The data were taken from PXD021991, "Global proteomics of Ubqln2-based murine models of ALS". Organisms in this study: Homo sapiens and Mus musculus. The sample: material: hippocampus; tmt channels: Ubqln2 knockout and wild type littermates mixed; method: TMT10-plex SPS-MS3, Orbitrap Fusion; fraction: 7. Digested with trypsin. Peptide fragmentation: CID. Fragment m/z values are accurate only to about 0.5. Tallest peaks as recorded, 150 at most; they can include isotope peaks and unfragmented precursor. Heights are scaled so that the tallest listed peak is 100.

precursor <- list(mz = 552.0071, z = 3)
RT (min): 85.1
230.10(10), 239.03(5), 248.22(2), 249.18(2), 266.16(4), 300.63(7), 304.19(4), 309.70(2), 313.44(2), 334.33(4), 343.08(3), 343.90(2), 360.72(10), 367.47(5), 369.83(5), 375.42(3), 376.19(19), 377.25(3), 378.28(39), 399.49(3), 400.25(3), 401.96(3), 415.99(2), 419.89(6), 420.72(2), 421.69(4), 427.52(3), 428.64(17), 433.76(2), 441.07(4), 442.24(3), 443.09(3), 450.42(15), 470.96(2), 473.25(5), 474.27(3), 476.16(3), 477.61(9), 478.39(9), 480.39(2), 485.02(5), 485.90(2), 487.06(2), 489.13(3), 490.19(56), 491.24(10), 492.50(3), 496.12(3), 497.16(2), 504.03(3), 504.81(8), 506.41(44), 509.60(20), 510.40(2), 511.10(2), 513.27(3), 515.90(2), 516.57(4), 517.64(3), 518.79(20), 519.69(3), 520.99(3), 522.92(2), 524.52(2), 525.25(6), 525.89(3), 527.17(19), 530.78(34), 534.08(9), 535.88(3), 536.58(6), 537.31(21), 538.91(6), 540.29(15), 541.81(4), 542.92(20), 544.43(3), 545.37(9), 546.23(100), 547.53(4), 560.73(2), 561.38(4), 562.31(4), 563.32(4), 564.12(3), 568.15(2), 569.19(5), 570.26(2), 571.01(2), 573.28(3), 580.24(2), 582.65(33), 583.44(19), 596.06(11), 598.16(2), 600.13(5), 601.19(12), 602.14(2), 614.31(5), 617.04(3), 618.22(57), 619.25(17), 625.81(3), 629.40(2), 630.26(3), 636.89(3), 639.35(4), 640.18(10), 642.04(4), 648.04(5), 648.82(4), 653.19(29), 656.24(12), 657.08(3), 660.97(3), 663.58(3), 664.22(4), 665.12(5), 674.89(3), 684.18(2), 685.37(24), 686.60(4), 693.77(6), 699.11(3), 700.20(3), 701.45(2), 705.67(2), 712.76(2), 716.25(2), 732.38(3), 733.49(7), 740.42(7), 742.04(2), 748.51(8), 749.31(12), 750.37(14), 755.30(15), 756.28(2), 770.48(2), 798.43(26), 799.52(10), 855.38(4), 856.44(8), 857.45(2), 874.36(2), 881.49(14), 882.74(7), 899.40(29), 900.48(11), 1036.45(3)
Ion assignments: [(376.19, "y1 +K(tmt)"), (490.19, "y2 +N"), (618.22, "y3 +Q"), (755.30, "y4 +H"), (378.28, "y4²⁺"), (856.44, "y5 +T"), (428.64, "y5²⁺"), (656.24, "y10²⁺"), (513.27, "b3 +(tmt)-IGI"), (614.31, "b4 +T"), (685.37, "b5 +A"), (798.43, "b6 +I"), (899.40, "b7 +T"), (450.42, "b7²⁺"), (1036.45, "b8 +H"), (518.79, "b8²⁺"), (582.65, "b9²⁺ +Q"), (881.49, "b7-H2O"), (546.23, "p-H2O³⁺"), (377.25, "y1 iso1"), (491.24, "y2 iso1"), (619.25, "y3 iso1"), (756.28, "y4 iso1"), (799.52, "b6 iso1"), (857.45, "y5 iso1"), (900.48, "b7 iso1")]
First choice: (tmt)-IGITAITHQNK(tmt), almost certain
PTMs: a TMT 6/10/11-plex tag on the N-terminus and a TMT 6/10/11-plex tag on K11
Bonds covered: 9 of 10
Observed mass: 1652.999 Da